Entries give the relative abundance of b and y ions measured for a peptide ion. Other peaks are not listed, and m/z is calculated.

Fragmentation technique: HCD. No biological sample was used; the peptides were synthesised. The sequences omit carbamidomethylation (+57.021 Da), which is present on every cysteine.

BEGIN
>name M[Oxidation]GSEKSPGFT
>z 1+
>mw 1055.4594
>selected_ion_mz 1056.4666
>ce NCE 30
Peak m/z & abundance & Ion \\
636.266 & 100 & b6 \\
421.139 & 32 & b4 \\
549.234 & 31 & b5 \\
421.208 & 30 & y4 \\
508.240 & 17 & y5 \\
205.064 & 16 & b2 \\
292.096 & 13 & b3 \\
937.408 & 11 & b9 \\
END

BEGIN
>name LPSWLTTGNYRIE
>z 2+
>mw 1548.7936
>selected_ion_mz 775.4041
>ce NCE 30
Peak m/z & abundance & Ion \\
953.469 & 100 & y8 \\
1066.553 & 53 & y9 \\
852.421 & 44 & y7 \\
718.862 & 43 & y12^2 \\
1339.664 & 35 & y11 \\
484.255 & 34 & b4 \\
751.373 & 32 & y6 \\
298.176 & 20 & b3 \\
211.144 & 19 & b2 \\
1252.632 & 17 & y10 \\
645.336 & 10 & b11^2 \\
597.340 & 9 & b5 \\
580.309 & 7 & y4 \\
694.352 & 6 & y5 \\
417.246 & 5 & y3 \\
701.878 & 5 & b12^2 \\
1436.717 & 5 & y12 \\
261.145 & 3 & y2 \\
626.820 & 3 & y10^2 \\
698.387 & 3 & b6 \\
148.060 & 2 & y1 \\
END

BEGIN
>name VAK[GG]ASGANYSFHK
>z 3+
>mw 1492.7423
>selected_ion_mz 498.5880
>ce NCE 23
Peak m/z & abundance & Ion \\
662.326 & 100 & y11^2 \\
697.844 & 67 & y12^2 \\
541.257 & 56 & y10^2 \\
518.272 & 33 & y4 \\
171.113 & 26 & b2 \\
413.251 & 23 & b3 \\
681.336 & 22 & y5 \\
398.193 & 19 & y6^2 \\
505.738 & 19 & y9^2 \\
795.378 & 13 & y6 \\
699.378 & 12 & b7 \\
341.171 & 9 & y5^2 \\
407.214 & 9 & b8^2 \\
813.421 & 9 & b8 \\
462.222 & 8 & y8^2 \\
674.326 & 7 & b12^2 \\
147.113 & 6 & y1 \\
350.193 & 6 & b7^2 \\
431.240 & 6 & y3 \\
433.711 & 6 & y7^2 \\
484.288 & 6 & b4 \\
488.746 & 6 & b9^2 \\
284.172 & 5 & y2 \\
628.341 & 5 & b6 \\
532.262 & 4 & b10^2 \\
1010.469 & 4 & y9 \\
571.320 & 3 & b5 \\
923.437 & 3 & y8 \\
605.796 & 2 & b11^2 \\
866.416 & 2 & y7 \\
1081.506 & 2 & y10 \\
259.640 & 1 & y4^2 \\
314.674 & 1 & b6^2 \\
END

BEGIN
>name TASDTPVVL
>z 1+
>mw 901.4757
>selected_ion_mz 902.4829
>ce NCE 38
Peak m/z & abundance & Ion \\
173.092 & 100 & b2 \\
231.170 & 80 & y2 \\
375.151 & 59 & b4 \\
427.292 & 39 & y4 \\
476.199 & 35 & b5 \\
260.124 & 34 & b3 \\
573.251 & 18 & b6 \\
672.320 & 9 & b7 \\
132.102 & 6 & y1 \\
330.239 & 6 & y3 \\
END

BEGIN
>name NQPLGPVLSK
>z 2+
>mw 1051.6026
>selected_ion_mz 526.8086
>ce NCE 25
Peak m/z & abundance & Ion \\
810.508 & 100 & y8 \\
243.109 & 54 & b2 \\
405.758 & 21 & y8^2 \\
600.372 & 9 & y6 \\
713.456 & 4 & y7 \\
234.145 & 2 & y2 \\
340.162 & 2 & b3 \\
543.350 & 2 & y5 \\
347.229 & 1 & y3 \\
END

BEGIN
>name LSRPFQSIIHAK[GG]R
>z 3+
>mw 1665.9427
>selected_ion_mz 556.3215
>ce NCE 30
Peak m/z & abundance & Ion \\
625.353 & 100 & y4 \\
313.180 & 59 & y4^2 \\
488.294 & 53 & y3 \\
738.437 & 51 & y5 \\
816.436 & 45 & b7 \\
929.520 & 41 & b8 \\
369.722 & 25 & y5^2 \\
1042.604 & 25 & b9 \\
408.722 & 18 & b7^2 \\
175.119 & 11 & y1 \\
417.257 & 11 & y2 \\
777.437 & 11 & y12^2 \\
365.206 & 10 & b6^2 \\
655.870 & 10 & y10^2 \\
729.404 & 9 & b6 \\
590.335 & 7 & b10^2 \\
357.224 & 6 & b3 \\
601.346 & 6 & b5 \\
938.553 & 5 & y7 \\
201.123 & 4 & b2 \\
625.854 & 4 & b11^2 \\
465.264 & 3 & b8^2 \\
469.780 & 3 & y7^2 \\
607.344 & 2 & y9^2 \\
746.923 & 2 & b12^2 \\
END

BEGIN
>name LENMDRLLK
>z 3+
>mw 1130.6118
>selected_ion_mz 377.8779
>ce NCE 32
Peak m/z & abundance & Ion \\
147.113 & 100 & y1 \\
644.409 & 59 & y5 \\
775.449 & 51 & y6 \\
529.382 & 31 & y4 \\
445.250 & 26 & y7^2 \\
260.197 & 22 & y2 \\
759.345 & 21 & b6 \\
872.429 & 21 & b7 \\
243.134 & 18 & b2 \\
388.228 & 15 & y6^2 \\
889.492 & 15 & y7 \\
509.771 & 14 & y8^2 \\
265.195 & 5 & y4^2 \\
373.281 & 5 & y3 \\
322.708 & 4 & y5^2 \\
357.177 & 2 & b3 \\
493.260 & 2 & b8^2 \\
END

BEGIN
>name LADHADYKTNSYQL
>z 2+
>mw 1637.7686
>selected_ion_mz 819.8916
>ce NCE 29
Peak m/z & abundance & Ion \\
754.344 & 100 & b13^2 \\
623.278 & 76 & b6 \\
786.342 & 65 & b7 \\
260.160 & 60 & y2 \\
508.251 & 57 & b5 \\
437.214 & 54 & b4 \\
670.318 & 51 & y11^2 \\
1202.569 & 43 & y10 \\
763.350 & 42 & y13^2 \\
690.315 & 41 & b12^2 \\
1379.623 & 41 & b12 \\
727.831 & 37 & y12^2 \\
1131.532 & 36 & y9 \\
1016.505 & 35 & y8 \\
914.437 & 25 & b8 \\
1129.527 & 20 & b10 \\
624.299 & 18 & y5 \\
1216.559 & 18 & b11 \\
423.224 & 16 & y3 \\
853.441 & 15 & y7 \\
608.783 & 14 & b11^2 \\
185.128 & 11 & b2 \\
1015.484 & 11 & b9 \\
725.346 & 10 & y6 \\
300.155 & 7 & b3 \\
565.267 & 6 & b10^2 \\
1339.628 & 6 & y11 \\
1454.655 & 4 & y12 \\
132.102 & 3 & y1 \\
510.256 & 3 & y4 \\
END

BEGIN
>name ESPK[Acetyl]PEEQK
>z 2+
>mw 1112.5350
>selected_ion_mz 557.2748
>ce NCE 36
Peak m/z & abundance & Ion \\
630.309 & 100 & y5 \\
449.237 & 42 & y7^2 \\
897.468 & 13 & y7 \\
275.171 & 10 & y2 \\
800.415 & 10 & y6 \\
147.113 & 7 & y1 \\
404.214 & 7 & y3 \\
217.082 & 4 & b2 \\
533.257 & 4 & y4 \\
400.711 & 2 & y6^2 \\
492.753 & 2 & y8^2 \\
END

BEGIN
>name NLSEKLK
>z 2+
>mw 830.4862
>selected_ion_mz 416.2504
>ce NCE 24
Peak m/z & abundance & Ion \\
604.366 & 100 & y5 \\
228.134 & 24 & b2 \\
359.229 & 11 & y6^2 \\
717.451 & 9 & y6 \\
517.334 & 7 & y4 \\
147.113 & 6 & y1 \\
260.197 & 3 & y2 \\
388.292 & 3 & y3 \\
302.687 & 2 & y5^2 \\
685.388 & 2 & b6 \\
END

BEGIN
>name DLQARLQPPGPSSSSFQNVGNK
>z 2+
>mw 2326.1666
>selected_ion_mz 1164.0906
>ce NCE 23
Peak m/z & abundance & Ion \\
825.458 & 100 & b7 \\
1502.723 & 53 & y15 \\
1106.577 & 38 & y21^2 \\
318.177 & 14 & y3 \\
1005.506 & 9 & b19^2 \\
417.246 & 6 & y4 \\
531.289 & 5 & y5 \\
697.399 & 5 & b6 \\
1050.035 & 5 & y20^2 \\
1091.038 & 5 & b21^2 \\
261.156 & 4 & y2 \\
659.347 & 4 & y6 \\
922.510 & 4 & b8 \\
980.480 & 4 & y9 \\
1076.585 & 4 & b10 \\
1668.834 & 4 & b16 \\
1251.596 & 3 & y12 \\
END

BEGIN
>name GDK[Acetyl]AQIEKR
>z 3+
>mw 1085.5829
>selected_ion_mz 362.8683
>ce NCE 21
Peak m/z & abundance & Ion \\
457.775 & 100 & y7^2 \\
372.722 & 74 & y6^2 \\
173.056 & 16 & b2 \\
432.257 & 15 & y3 \\
545.341 & 15 & y4 \\
343.161 & 14 & b3 \\
337.203 & 11 & y5^2 \\
515.288 & 10 & y8^2 \\
303.214 & 7 & y2 \\
273.174 & 5 & y4^2 \\
673.399 & 5 & y5 \\
414.198 & 4 & b4 \\
542.257 & 4 & b5 \\
175.119 & 3 & y1 \\
744.436 & 2 & y6 \\
216.632 & 1 & y3^2 \\
271.632 & 1 & b5^2 \\
END